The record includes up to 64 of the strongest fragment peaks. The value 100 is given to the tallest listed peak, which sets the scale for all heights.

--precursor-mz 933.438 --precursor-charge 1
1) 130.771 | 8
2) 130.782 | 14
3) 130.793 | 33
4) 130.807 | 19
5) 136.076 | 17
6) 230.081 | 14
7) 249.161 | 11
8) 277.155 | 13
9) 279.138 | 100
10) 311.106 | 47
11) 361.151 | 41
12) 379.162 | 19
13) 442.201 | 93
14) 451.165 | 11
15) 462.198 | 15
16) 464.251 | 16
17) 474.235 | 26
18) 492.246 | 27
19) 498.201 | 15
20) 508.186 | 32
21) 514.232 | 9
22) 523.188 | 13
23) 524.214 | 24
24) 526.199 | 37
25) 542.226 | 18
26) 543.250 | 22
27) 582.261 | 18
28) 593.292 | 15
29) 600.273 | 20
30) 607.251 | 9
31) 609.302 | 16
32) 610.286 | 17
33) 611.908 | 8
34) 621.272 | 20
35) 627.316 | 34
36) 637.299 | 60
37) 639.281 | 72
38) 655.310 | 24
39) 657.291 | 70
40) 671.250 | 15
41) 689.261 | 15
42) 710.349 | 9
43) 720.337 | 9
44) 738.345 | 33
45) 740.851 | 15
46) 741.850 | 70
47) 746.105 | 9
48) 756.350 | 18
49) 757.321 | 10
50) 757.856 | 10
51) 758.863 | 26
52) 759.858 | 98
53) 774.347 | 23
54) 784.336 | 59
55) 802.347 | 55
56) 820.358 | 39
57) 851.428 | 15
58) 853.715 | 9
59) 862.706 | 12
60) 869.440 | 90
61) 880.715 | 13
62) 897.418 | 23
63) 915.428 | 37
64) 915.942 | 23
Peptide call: IYGGTYM[Oxidation]L
Posterior probability: 99%
Intensity explained: 57%; Backbone bonds with an ion: 7 of 7; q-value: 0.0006; Order not fixed by the main ion series: none
Fragment annotation: 279.138 = y2, 442.201 = y3, 543.250 = y4, 600.273 = y5, 657.291 = y6, 820.358 = y7, 277.155 = b2, 492.246 = b5, 655.310 = b6, 802.347 = b7, 582.261 = y5-18, 593.292 = y6-64, 639.281 = y6-18, 474.235 = b5-18, 637.299 = b6-18, 738.345 = b7-64, 784.336 = b7-18, 249.161 = a2, 464.251 = a5, 627.316 = a6, 774.347 = a7, 869.440 = parent-64, 915.428 = parent-18, 311.106 = int. YM[Oxidation], 379.162 = int. YGGT, 136.076 = Imm-Y

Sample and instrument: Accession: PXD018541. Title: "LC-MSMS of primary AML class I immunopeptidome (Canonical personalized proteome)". Sampled organism(s): Homo sapiens. Sample details: material: leukemic blasts; clinical group: acute myeloid leukemia; extract: MHC class I peptides. Peptides analyzed as is, no protease digest. The mass spectrometer used for acquisition was Q Exactive HF.